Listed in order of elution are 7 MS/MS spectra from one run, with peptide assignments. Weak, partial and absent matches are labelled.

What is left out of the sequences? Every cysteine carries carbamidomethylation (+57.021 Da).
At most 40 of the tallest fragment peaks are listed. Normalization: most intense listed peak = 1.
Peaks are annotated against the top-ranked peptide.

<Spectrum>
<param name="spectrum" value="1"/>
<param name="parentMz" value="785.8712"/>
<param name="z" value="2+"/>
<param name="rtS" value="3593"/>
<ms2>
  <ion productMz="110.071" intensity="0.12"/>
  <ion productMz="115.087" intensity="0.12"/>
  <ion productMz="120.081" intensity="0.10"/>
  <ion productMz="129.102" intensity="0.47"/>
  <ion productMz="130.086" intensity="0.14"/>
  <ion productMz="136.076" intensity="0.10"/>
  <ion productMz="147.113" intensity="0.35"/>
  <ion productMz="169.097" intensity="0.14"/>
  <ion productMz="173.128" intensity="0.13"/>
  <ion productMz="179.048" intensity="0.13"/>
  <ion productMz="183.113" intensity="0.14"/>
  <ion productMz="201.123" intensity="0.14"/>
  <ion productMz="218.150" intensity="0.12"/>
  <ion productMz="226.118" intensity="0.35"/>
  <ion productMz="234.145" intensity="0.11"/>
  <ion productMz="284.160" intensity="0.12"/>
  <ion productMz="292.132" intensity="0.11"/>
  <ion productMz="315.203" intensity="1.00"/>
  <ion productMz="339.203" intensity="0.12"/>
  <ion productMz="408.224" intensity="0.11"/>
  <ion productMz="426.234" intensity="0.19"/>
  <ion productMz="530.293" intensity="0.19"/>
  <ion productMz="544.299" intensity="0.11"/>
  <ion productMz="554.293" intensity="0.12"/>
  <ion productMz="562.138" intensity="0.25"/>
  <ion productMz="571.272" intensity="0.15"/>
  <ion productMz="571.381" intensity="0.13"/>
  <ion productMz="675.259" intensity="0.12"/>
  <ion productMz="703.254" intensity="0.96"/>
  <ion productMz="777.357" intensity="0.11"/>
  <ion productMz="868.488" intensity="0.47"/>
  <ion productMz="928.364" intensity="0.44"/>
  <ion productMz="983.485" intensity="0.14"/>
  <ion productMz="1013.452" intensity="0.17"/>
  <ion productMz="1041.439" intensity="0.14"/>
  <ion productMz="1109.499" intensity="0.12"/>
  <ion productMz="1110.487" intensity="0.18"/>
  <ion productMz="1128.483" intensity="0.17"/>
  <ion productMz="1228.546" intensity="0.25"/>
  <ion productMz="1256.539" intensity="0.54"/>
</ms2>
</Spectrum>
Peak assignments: {"y1 +K": 147.11, "y2 +A": 218.15, "y3 +P": 315.20, "y5 +SQ": 530.29, "y8 +PQI": 868.49, "b7": 703.25, "b9 +PQ": 928.36, "b10 +I": 1041.44, "b11 +S": 1128.48, "b12 +Q": 1256.54, "y1-H2O": 129.10, "y1-NH3": 130.09, "y2-NH3": 201.12, "y4-NH3": 426.23, "a7": 675.26, "a10": 1013.45, "a12": 1228.55, "precursor-NH3^2+": 777.36, "int PA": 169.10, "int PQ": 226.12, "int LPQ": 339.20, "int PQISQ": 554.29}
Shortlist:
1) M[Oxidation]AD[Dehydrated]CGGLPQISQPAK (0.80)
2) none of these (0.20)

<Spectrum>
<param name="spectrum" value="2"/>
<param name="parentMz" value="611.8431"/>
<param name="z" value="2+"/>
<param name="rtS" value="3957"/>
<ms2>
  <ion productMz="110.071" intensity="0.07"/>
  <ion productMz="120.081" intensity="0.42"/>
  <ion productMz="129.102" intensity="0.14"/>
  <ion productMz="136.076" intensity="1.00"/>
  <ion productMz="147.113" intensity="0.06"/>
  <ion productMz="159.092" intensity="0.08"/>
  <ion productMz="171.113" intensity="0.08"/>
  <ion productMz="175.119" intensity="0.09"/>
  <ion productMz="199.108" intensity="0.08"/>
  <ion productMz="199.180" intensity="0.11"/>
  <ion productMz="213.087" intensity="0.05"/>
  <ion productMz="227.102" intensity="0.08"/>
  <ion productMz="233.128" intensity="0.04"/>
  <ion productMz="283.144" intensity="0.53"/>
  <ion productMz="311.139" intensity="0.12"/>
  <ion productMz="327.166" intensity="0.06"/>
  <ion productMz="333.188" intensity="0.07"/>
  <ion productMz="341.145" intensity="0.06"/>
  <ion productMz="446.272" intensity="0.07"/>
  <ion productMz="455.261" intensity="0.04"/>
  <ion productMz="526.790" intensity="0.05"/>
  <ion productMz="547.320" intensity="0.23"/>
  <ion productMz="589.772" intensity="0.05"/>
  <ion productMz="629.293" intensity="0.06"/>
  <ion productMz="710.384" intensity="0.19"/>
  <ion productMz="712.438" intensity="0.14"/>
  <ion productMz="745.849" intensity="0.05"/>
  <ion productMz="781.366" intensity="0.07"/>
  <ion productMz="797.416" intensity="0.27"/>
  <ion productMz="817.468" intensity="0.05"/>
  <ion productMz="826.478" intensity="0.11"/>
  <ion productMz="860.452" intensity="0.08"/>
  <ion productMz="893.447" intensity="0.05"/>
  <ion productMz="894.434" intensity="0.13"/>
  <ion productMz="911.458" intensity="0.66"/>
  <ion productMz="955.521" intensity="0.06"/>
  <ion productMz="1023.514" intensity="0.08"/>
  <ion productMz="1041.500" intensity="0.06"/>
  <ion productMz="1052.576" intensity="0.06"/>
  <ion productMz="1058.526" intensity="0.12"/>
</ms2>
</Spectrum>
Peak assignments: {"y1 +R": 175.12, "y6": 712.44, "y7 +N": 826.48, "y8 +E": 955.52, "y9 +P": 1052.58, "y9^2+": 526.79, "b2 +VA": 171.11}
Shortlist:
1) VAPENPIVEVR (0.90)

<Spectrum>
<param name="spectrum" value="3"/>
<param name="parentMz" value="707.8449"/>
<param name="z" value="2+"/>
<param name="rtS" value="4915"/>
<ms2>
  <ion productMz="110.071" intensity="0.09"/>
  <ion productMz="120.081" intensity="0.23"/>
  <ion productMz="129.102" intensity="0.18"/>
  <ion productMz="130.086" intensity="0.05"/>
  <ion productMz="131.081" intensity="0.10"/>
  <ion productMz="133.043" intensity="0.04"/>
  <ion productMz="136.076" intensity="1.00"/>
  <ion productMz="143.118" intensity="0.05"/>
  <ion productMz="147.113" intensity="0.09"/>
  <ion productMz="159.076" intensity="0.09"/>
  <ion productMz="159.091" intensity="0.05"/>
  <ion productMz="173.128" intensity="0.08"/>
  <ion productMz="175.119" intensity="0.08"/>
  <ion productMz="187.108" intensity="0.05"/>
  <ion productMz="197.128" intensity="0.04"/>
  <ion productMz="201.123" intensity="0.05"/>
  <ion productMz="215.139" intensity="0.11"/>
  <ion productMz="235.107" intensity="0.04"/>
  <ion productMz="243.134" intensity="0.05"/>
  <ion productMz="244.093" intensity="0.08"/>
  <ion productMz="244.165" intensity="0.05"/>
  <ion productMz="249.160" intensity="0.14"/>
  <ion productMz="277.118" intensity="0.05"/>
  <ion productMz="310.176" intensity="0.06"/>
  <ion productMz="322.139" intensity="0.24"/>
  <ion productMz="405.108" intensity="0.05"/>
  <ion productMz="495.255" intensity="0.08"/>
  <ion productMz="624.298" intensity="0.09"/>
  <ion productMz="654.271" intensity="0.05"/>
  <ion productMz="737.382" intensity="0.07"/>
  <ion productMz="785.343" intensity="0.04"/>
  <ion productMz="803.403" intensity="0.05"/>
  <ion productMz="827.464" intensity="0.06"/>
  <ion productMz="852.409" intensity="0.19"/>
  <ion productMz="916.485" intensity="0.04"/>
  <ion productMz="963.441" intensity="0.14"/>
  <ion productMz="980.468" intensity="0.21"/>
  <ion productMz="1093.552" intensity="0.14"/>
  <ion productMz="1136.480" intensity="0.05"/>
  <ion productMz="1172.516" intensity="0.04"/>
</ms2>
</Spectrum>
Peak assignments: {"y1 +K": 147.11, "y2 +Y": 310.18, "y4 +NA": 495.26, "y5 +E": 624.30, "y6 +I": 737.38, "y7 +D": 852.41, "y8 +Q": 980.47, "y9 +L": 1093.55, "b2 +SA": 159.08, "b3 +Y": 322.14, "y1-H2O": 129.10, "y1-NH3": 130.09, "y8-NH3": 963.44, "a2": 131.08, "int IE-CO": 215.14, "int AY": 235.11, "int IE": 243.13, "int QD": 244.09, "immonium Y": 136.08}
Shortlist:
1) SAYLQDIENAYK (0.99)

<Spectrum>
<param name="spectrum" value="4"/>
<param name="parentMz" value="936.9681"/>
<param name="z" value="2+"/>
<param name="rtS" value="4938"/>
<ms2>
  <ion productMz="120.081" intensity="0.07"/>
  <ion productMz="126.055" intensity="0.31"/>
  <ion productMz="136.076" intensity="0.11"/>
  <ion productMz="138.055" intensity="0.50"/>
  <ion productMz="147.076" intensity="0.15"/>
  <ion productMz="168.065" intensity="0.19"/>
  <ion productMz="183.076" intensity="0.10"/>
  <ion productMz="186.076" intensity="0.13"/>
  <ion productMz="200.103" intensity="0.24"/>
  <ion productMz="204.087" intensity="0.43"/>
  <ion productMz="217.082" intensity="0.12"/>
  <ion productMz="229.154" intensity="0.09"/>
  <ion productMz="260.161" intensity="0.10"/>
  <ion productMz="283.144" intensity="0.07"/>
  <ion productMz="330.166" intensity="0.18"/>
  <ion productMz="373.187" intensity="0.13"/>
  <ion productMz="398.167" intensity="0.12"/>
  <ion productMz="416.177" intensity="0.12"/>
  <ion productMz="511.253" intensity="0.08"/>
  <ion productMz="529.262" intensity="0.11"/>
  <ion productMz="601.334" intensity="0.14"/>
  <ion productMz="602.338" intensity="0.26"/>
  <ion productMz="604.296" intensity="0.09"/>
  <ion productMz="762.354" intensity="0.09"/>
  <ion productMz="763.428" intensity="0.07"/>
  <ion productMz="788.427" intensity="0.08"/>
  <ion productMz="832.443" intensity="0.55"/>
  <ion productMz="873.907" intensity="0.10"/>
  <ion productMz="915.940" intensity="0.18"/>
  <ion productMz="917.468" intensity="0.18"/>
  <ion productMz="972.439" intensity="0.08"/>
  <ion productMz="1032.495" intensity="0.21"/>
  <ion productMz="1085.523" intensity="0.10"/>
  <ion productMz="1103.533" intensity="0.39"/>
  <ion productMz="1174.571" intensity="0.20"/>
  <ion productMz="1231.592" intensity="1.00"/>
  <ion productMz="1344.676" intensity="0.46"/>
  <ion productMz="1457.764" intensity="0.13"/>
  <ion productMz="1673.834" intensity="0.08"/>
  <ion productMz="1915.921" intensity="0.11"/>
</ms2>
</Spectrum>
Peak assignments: {"y1 +Q": 147.08, "y2 +I": 260.16, "y7": 788.43, "y8 +E": 917.47, "y9 +D": 1032.50, "y10 +A": 1103.53, "y11 +A": 1174.57, "y12 +G": 1231.59, "y13 +L": 1344.68, "y14 +L": 1457.76, "y16 +SE": 1673.83, "b2 +AQ": 200.10, "b4 +SE": 416.18, "b5 +L": 529.26, "b2-NH3": 183.08, "b4-H2O": 398.17, "b5-H2O": 511.25, "int SE": 217.08, "int SEL": 330.17}
Shortlist:
1) AQSELLGAADEATRAEIQ (0.99)

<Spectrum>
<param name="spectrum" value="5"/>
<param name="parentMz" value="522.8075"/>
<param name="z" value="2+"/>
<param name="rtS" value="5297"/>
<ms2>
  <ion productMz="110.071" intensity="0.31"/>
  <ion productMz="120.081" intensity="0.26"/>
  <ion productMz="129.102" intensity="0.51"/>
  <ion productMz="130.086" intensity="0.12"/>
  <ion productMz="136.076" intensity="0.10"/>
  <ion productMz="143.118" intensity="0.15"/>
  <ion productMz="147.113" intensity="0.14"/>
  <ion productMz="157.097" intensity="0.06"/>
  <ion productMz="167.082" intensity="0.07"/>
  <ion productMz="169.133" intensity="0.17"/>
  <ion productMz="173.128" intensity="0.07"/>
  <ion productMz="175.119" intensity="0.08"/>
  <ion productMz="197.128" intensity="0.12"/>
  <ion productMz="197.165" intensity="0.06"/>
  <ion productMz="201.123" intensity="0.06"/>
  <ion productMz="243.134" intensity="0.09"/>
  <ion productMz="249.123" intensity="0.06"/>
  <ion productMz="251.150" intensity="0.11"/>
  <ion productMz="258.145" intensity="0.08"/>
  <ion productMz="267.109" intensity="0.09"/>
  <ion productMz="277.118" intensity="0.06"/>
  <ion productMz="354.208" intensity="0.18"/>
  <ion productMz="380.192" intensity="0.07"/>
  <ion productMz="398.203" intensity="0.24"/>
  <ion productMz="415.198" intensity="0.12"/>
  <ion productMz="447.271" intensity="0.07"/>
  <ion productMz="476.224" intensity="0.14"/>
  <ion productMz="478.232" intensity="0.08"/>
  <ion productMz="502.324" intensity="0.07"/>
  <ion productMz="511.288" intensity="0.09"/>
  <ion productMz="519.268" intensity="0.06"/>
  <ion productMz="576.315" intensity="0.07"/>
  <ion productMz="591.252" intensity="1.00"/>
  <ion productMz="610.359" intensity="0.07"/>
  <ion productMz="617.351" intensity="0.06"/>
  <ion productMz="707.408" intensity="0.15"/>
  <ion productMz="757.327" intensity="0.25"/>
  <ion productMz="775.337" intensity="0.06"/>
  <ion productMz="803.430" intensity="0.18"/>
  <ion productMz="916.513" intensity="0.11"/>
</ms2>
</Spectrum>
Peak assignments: {"y1 +K": 147.11, "y4 +LLE": 502.32, "y5 +D": 617.35, "y6 +W": 803.43, "y7 +L": 916.51, "y1-H2O": 129.10, "y1-NH3": 130.09, "y2-H2O": 258.15}
Shortlist:
1) KLWDLLEK (0.90)

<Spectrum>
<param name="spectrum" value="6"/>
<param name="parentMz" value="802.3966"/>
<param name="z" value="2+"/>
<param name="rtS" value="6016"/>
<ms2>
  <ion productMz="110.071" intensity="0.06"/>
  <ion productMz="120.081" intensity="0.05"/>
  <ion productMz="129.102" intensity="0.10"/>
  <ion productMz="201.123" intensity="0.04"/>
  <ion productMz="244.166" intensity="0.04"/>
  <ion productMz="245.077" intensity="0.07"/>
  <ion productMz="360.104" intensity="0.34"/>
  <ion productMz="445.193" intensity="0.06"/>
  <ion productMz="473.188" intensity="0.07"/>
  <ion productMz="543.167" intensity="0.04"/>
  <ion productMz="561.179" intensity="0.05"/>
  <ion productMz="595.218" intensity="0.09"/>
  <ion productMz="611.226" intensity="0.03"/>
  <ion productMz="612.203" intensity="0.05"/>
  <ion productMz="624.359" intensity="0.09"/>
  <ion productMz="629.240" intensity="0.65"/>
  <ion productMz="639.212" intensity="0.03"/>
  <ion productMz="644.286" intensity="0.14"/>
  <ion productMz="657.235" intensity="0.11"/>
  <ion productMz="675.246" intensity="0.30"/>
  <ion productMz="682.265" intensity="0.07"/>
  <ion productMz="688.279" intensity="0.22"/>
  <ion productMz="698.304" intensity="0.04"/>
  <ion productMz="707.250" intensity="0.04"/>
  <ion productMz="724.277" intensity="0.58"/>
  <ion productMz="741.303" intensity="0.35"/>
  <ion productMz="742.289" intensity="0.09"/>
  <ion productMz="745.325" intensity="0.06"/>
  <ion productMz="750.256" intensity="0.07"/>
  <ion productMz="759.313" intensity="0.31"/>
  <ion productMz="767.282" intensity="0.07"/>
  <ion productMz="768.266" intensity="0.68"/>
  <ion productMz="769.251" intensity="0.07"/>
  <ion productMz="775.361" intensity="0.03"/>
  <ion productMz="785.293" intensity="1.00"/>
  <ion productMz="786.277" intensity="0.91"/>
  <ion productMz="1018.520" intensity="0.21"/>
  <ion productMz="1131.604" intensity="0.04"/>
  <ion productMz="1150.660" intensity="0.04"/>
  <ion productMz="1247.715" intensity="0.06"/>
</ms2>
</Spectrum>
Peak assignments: {"y2 +PK": 244.17, "y10": 1018.52, "y11 +L": 1131.60, "b2 +DE": 245.08, "b3 +D": 360.10, "b4 +I": 473.19, "y1-H2O": 129.10, "a4": 445.19, "immonium F": 120.08}
Shortlist:
1) DEDILPSDFGGTLPK (0.70)
2) none of these (0.30)

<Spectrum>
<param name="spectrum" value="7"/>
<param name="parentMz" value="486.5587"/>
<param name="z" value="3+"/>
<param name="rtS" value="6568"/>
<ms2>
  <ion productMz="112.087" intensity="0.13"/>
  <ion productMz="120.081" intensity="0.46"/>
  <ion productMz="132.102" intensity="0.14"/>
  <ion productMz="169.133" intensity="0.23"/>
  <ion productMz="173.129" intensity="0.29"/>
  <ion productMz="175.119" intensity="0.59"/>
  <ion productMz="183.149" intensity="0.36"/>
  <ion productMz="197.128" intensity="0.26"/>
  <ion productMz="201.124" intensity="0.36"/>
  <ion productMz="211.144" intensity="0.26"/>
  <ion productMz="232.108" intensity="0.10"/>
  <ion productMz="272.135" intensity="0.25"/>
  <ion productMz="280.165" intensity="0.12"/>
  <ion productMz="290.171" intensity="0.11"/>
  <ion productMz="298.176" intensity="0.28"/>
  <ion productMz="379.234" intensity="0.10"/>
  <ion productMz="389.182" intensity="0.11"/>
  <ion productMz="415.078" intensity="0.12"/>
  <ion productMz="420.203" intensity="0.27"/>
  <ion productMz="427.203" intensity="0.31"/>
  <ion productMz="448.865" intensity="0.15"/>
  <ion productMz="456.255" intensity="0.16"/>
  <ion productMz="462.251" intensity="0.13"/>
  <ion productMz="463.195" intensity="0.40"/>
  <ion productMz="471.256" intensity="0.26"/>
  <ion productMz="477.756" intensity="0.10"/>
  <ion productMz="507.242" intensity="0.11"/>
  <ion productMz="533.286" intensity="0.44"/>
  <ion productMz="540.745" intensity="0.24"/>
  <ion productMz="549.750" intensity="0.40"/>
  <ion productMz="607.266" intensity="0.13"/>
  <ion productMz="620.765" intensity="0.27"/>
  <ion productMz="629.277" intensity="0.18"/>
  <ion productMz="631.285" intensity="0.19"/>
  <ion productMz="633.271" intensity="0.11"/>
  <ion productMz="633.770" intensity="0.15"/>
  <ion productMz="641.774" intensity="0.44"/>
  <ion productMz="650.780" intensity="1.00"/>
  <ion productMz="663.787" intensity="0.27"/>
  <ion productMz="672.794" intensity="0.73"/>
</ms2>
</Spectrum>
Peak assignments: {"y1 +R": 175.12, "y3 +MN": 420.20, "y4 +I": 533.29, "y8^2+": 507.24, "y10^2+ +DE": 629.28, "y11^2+ +S": 672.79, "y11^3+": 448.87, "b2 +LS": 201.12, "y2-NH3": 272.14, "y10-NH3^2+": 620.77, "y11-H2O^2+": 663.79, "a2": 173.13, "immonium R-NH3": 112.09}
Shortlist:
1) LSDETLLDIMNR + a calcium ion in place of two protons (+37.947 Da) (site open) (0.90)

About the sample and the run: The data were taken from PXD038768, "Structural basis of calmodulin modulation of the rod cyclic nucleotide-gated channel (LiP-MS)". The sample was prepared from Bos taurus. Recorded for this sample: material: rod outer segment membranes. The peptides come from proteins digested with trypsin. Instrument: Orbitrap Exploris 480 (fragmentation by HCD).